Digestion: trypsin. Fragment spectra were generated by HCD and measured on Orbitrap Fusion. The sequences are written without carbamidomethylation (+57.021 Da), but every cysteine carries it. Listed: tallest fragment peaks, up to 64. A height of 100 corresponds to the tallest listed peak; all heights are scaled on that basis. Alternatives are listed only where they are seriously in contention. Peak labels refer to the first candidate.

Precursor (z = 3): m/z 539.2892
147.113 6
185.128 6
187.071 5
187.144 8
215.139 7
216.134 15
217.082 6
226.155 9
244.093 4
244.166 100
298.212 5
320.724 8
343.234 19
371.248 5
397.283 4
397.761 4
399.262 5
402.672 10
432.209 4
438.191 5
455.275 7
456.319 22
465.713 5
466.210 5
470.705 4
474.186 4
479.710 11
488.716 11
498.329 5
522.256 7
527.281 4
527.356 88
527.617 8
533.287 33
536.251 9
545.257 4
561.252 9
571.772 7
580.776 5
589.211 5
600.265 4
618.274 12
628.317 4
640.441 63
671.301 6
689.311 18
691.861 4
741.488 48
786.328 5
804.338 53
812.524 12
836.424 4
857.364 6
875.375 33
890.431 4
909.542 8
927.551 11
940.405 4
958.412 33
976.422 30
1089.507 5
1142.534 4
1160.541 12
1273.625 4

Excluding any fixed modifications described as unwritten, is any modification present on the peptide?
Yes, the following: deamidation on N8.

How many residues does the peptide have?
It has 16 residues.

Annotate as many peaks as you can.
y(1) at 147.113; y(2) at 244.166; y(3) at 343.234; y(4) at 456.319; y(5) at 527.356; y(6) at 640.441; y(6)^2+ at 320.724; y(7) at 741.488; y(7)^2+ at 371.248; y(8) at 812.524; y(9) at 927.551; b(2) at 216.134; b(4) at 432.209; b(5) at 561.252; b(6) at 618.274; b(7) at 689.311; b(8) at 804.338; b(8)^2+ at 402.672; b(9) at 875.375; b(9)^2+ at 438.191; b(10) at 976.422; b(10)^2+ at 488.716; b(11) at 1089.507; b(11)^2+ at 545.257; b(12) at 1160.541; b(12)^2+ at 580.776; b(13) at 1273.625; y(2)-H2O at 226.155; y(8)-H2O^2+ at 397.761; y(9)-H2O at 909.542; y(9)-H2O^2+ at 455.275; y(14)-H2O^2+ at 691.861; b(6)-H2O at 600.265; b(7)-H2O at 671.301; b(8)-H2O at 786.328; b(9)-H2O at 857.364; b(10)-H2O at 958.412; b(10)-H2O^2+ at 479.710; b(11)-H2O^2+ at 536.251; b(12)-H2O at 1142.534; b(12)-H2O^2+ at 571.772; b(13)-H2O^2+ at 628.317; parent-H2O^3+ at 533.287; LA internal at 185.128; EG internal at 187.071; TL-CO internal at 187.144; TL internal at 215.139; SE internal at 217.082; GAN[+0.9840] internal at 244.093; LAL internal at 298.212; LALV internal at 397.283; TLAL internal at 399.262

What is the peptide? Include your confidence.
- SKSEEGAN[+0.9840]ATLALVPK: 0.99

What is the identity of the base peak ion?
At m/z 244.166 the ion is y(2), which denotes the last 2 residues (PK), charge 1+.

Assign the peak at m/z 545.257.
m/z: 545.257 | Ion: b(11)^2+ | Description: the first 11 residues (SKSEEGANATL), charge 2+

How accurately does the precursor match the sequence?
-0.4 ppm, based on a calculated m/z of 539.2894.

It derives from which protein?
Uncharacterized protein (FEAC_00890, A0A0D8FYY8), residues 111 to 126.